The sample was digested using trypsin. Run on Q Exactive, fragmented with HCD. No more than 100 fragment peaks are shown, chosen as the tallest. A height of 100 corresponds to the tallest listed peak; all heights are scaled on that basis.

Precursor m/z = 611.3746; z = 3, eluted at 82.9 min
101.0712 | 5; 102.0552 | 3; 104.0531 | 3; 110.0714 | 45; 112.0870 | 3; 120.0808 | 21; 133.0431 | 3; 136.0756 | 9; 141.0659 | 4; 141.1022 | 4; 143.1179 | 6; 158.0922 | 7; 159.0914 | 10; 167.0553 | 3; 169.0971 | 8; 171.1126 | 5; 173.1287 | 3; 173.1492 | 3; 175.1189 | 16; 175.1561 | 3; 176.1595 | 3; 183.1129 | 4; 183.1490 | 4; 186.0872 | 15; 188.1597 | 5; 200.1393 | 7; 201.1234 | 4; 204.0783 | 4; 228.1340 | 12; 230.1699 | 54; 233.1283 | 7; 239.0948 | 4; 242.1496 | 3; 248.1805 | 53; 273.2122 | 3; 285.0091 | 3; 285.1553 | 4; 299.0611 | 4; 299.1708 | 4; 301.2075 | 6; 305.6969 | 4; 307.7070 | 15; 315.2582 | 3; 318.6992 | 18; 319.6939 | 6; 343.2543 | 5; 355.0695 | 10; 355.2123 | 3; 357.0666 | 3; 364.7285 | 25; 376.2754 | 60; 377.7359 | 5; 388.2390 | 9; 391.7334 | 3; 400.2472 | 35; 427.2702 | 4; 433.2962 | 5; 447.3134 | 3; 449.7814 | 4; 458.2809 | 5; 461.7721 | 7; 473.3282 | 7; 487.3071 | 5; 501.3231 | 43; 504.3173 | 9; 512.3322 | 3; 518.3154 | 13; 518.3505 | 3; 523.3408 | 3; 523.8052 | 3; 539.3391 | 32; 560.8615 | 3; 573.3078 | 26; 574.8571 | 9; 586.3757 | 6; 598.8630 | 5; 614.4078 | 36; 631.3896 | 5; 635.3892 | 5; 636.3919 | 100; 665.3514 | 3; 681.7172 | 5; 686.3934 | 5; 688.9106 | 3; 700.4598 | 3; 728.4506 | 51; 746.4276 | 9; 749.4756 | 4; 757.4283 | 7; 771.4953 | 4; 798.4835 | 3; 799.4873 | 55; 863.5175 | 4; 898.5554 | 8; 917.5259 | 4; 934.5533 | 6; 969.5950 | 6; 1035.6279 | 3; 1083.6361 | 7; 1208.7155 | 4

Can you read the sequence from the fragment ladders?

Precursor m/z 611.3746, charge 3+, neutral mass 1831.102 Da.

Here is the y series, read from the C-terminus and starting from water plus a proton (19.018):
y1 376.2754: +357.2576 = K(+229.16)
y2 539.3391: +163.0637 = Y
y3 636.3919: +97.0528 = P
y4 749.4756: +113.0837 = L/I
y5 863.5175: +114.0419 = N
y6 934.5533: +71.0358 = A
The last y ion falls 897.56 short of MH+, which corresponds to residues left unassigned

Beginning at a proton (1.007), read the b ions from the N-terminus:
b1 301.2075: +300.2002 = A with the terminal +229.16
b2 388.2390: +87.0315 = S
b3 501.3231: +113.0841 = L/I
b4 614.4078: +113.0847 = L/I
b5 728.4506: +114.0428 = N
b6 799.4873: +71.0367 = A
b7 898.5554: +99.0681 = V
b8 969.5950: +71.0396 = A
b9 1083.6361: +114.0411 = N

matched_peptide = (+229.16)-ASLLNAVANLPYK(+229.16); calculated_mass = 1831.097 Da. Telling L from I takes more than these masses.

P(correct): 0.99
Peak identities: 376.2754 y1 +K(+229.16); 539.3391 y2 +Y; 636.3919 y3 +P; 318.6992 y3 2+; 749.4756 y4 +L; 863.5175 y5 +N; 934.5533 y6 +A; 301.2075 b1 +(+229.16)-A; 388.2390 b2 +S; 501.3231 b3 +L; 614.4078 b4 +L; 728.4506 b5 +N; 799.4873 b6 +A; 898.5554 b7 +V; 969.5950 b8 +A; 1083.6361 b9 +N; 917.5259 y6-NH3; 273.2122 a1; 473.3282 a3; 700.4598 a5; 771.4953 a6; 143.1179 int AV-CO; 158.0922 int NA-CO; 171.1126 int AV; 173.1287 int SL-CO; 183.1129 int SL-H2O; 186.0872 int NA; 200.1393 int LN-CO; 201.1234 int SL; 228.1340 int LN; 242.1496 int AVA; 285.1553 int NAV; 299.1708 int LNA; 136.0756 Imm-Y; 230.1699 whole tag